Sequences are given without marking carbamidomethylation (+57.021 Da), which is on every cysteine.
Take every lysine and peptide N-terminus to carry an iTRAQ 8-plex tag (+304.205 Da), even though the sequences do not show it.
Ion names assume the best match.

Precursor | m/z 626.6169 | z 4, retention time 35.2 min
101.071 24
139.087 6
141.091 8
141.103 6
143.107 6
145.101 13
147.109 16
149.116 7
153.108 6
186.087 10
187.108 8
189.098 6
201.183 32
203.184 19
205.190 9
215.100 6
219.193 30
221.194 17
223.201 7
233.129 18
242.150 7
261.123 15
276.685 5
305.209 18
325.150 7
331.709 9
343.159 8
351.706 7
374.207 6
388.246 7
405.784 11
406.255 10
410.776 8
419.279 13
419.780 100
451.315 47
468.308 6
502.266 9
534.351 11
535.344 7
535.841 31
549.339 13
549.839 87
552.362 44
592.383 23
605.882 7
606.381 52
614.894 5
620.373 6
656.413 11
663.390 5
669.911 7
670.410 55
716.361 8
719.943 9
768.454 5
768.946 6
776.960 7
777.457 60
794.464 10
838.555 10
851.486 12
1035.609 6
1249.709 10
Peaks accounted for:
m/z 451.315: y1
m/z 552.362: y2
m/z 276.685: y2++
m/z 794.464: y5
m/z 851.486: y6
m/z 406.255: b1
m/z 838.555: b2
m/z 419.780: b2++
m/z 468.308: b3++
m/z 549.839: b4++
m/z 606.381: b5++
m/z 670.410: b6++
m/z 719.943: b7++
m/z 777.457: b8++
m/z 534.351: y2-H2O
m/z 663.390: y3-NH3
m/z 331.709: y3-H2O++
m/z 410.776: b2-H2O++
m/z 768.454: b8-H2O++
m/z 768.946: b8-NH3++
m/z 186.087: int GQ
m/z 187.108: int VD-CO
m/z 215.100: int VD
m/z 233.129: int PY-CO
m/z 242.150: int IQ
m/z 261.123: int PY
m/z 343.159: int QVD
m/z 374.207: int PYI
m/z 502.266: int PYIQ
m/z 716.361: int PYIQVD
m/z 101.071: imm(Q)
m/z 305.209: intact tag
Best match: TKPYIQVDVGGGQTK, very strong, 99%
Mods: only the fixed ones
Elemental formula: C91[13C]21H187N28[15N]3O32
Precursor error: -7.5 ppm
Matched intensity: 65%
Bonds covered: 12 of 14
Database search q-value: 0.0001
Protein's organism: Capra hircus
Order not shown by the fragments: G11-Q13

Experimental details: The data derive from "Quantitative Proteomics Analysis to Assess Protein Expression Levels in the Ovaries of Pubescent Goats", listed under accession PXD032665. Sample from Capra hircus. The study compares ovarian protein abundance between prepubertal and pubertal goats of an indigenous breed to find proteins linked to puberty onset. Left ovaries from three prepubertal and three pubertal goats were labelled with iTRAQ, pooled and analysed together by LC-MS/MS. Sample conditions: strain: Anhui white goat; material: ovary; itraq mix: prepubertal and pubertal ovaries. The proteins were cleaved with trypsin. Spectra from Q Exactive HF.